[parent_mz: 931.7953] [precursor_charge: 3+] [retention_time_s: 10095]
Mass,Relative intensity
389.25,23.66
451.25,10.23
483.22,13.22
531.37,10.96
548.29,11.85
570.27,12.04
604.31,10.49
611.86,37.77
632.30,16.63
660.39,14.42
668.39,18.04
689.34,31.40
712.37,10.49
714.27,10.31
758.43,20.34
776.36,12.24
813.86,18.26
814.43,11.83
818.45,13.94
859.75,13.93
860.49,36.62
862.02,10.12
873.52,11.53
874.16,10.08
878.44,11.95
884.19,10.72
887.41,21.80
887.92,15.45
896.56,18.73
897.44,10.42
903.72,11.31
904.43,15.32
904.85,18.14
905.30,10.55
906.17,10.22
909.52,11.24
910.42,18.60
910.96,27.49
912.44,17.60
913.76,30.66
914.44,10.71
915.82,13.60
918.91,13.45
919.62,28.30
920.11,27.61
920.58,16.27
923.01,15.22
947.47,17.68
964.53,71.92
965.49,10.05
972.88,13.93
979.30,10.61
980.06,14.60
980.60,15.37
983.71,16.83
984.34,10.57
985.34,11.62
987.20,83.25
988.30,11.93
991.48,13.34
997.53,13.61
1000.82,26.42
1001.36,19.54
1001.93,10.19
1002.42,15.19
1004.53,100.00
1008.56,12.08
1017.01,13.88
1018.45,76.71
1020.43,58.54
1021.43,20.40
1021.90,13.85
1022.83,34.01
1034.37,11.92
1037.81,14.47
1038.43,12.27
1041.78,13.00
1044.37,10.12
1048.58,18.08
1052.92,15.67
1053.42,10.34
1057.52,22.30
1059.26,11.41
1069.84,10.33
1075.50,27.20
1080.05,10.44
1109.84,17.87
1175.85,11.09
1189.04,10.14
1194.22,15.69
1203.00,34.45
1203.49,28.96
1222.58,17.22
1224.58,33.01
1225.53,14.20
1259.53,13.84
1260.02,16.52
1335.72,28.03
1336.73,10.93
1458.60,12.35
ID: [TMTpro]-LIESLSQM[Oxidation]LSM[Oxidation]GFSDEGGWLTR
Match confidence: very high
Modified residues: a TMTpro tag on the N-terminus, oxidation on M8 and oxidation on M11 | Molecular formula: C115[13C]7H194N28[15N]2O40S2 | Theoretical neutral mass: 2792.3686 Da | Precursor error: -1.6 ppm | Protein's organism: Homo sapiens | Measured neutral mass: 2792.364 Da | Order not shown by the fragments: L1-I2, S4-L5, S10-M11, S14-D15, G18-W19, T21-R22
Peak identities: 389.25 [y3] | 531.37 [b2] | 611.86 [b8++] | 632.30 [y5] | 660.39 [b3] | 689.34 [y6] | 813.86 [b12++] | 818.45 [y7] | 860.49 [b5] | 887.41 [b13++] | 947.47 [b6] | 1020.43 [y9] | 1021.43 [y9 iso1] | 1052.92 [b16++] | 1075.50 [b7] | 1203.00 [b19++] | 1222.58 [b8] | 1224.58 [y11] | 1225.53 [y11 iso1] | 1259.53 [b20++] | 1335.72 [b9] | 1336.73 [b9 iso1] | 1458.60 [y13]

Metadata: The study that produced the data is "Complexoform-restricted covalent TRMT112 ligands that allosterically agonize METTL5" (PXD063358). Source organism: Homo sapiens. The sample: strain: Ramos; material: cells; extract: streptavidin enrichment of probe-labelled proteins (protein-directed ABPP); method: TMT multiplex, MS3, Orbitrap; multiplexed conditions: DMSO or competitors FWG-1A, FWG-1B, FWG-2A, FWG-2B (50 µM, 3 h) followed by alkyne probes FWG-3A, FWG-3B, FWG-4A, FWG-4B (10 µM, 1 h); fraction: 09. Cleavage enzyme: trypsin. Fragmented using CID. Fragments were measured at unit resolution, so match them within 0.5 m/z.